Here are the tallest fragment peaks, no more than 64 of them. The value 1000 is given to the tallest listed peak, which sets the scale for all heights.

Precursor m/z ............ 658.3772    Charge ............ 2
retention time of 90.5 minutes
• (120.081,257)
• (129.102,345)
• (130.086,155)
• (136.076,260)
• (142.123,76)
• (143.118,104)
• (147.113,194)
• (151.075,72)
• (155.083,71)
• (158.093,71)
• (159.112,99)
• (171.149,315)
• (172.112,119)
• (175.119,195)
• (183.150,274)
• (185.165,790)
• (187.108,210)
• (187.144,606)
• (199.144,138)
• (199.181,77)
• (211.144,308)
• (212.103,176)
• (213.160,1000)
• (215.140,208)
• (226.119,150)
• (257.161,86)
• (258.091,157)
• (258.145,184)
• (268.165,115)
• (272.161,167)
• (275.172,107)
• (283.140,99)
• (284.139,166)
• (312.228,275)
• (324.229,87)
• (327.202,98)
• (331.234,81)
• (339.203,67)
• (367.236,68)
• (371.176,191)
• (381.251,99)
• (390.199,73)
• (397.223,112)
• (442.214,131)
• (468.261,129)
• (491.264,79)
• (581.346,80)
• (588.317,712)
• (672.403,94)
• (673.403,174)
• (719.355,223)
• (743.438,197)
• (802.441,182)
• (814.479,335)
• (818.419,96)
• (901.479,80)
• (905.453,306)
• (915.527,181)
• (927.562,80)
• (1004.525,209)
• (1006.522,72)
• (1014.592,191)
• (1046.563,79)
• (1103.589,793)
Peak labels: y1 +K 147.113, y3 +LA 331.234, y4 +C[Carbamidomethyl] 491.264, y5 +P 588.317, y6 +M 719.355, y7 +V 818.419, y8 +S 905.453, y9 +V 1004.525, y10 +V 1103.589, b2 +LV 213.160, b3 +V 312.228, y1-H2O 129.102, y1-NH3 130.086, a2 185.165, internal PC[Carbamidomethyl]L 371.176, internal PC[Carbamidomethyl]LA 442.214
Top hit: LVVVSVMPC[Carbamidomethyl]LAK
Chance of being right: 99%
Alternative assignments: n/a
Chemical formula: C59H106N14O15S2
Mass error: -0.4 ppm
Bond coverage: 9 of 11
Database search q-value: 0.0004
Measured neutral mass: 1314.740 Da
Residues the ladder does not order: L1-V2, L10-A11
Probable co-eluting peptide: TIGMIELNSIAR [z=2] - y1 175.119, b2 215.140, b3 272.161, y6 673.403, y7 802.441, y8 915.527, y9 1046.563

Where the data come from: Digestion was done with trypsin. Fragmentation by HCD; spectra measured on Q Exactive.